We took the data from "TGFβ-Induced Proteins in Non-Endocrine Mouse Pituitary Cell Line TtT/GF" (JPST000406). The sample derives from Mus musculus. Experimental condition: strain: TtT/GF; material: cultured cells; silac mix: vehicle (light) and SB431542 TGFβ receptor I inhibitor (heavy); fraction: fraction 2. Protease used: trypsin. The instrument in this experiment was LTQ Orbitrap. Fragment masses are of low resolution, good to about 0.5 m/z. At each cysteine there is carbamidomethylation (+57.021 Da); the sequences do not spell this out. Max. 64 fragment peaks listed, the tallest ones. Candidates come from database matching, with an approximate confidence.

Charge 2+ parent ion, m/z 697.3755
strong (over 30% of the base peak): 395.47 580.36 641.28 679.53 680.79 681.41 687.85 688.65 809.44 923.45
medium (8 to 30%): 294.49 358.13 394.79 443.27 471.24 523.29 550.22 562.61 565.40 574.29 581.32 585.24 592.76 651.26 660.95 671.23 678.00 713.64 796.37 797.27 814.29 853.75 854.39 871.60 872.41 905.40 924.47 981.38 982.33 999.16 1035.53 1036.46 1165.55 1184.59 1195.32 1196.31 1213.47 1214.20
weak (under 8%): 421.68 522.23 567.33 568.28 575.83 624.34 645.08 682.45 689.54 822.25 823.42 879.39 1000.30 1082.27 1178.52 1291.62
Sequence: LDELNQTGQTLR[Label:13C(6)] [high]
PTMs: a heavy SILAC label on R12 | Elemental formula: C51[13C]6H98N18O22 | Calculated monoisotopic mass: 1392.7304 Da | Explained intensity: 51% | Bonds covered: 9 of 11 | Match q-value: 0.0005 | Protein: Utrophin (Utrn, E9Q6R7)
Identified fragments: 358.13 -> b3 | 443.27 -> a4 | 471.24 -> b4 | 523.29 -> y4 | 567.33 -> b5-H2O | 580.36 -> y5 | 581.32 -> y5 iso1 | 585.24 -> b5 | 641.28 -> y11 2+ | 681.41 -> y6 | 682.45 -> y6 iso1 | 688.65 -> p-H2O 2+ | 796.37 -> b7-H2O | 797.27 -> b7-NH3 | 809.44 -> y7 | 814.29 -> b7 | 854.39 -> b8-NH3 | 923.45 -> y8 | 924.47 -> y8 iso1 | 981.38 -> b9-H2O | 982.33 -> b9-NH3 | 1036.46 -> y9 | 1165.55 -> y10 | 1213.47 -> b11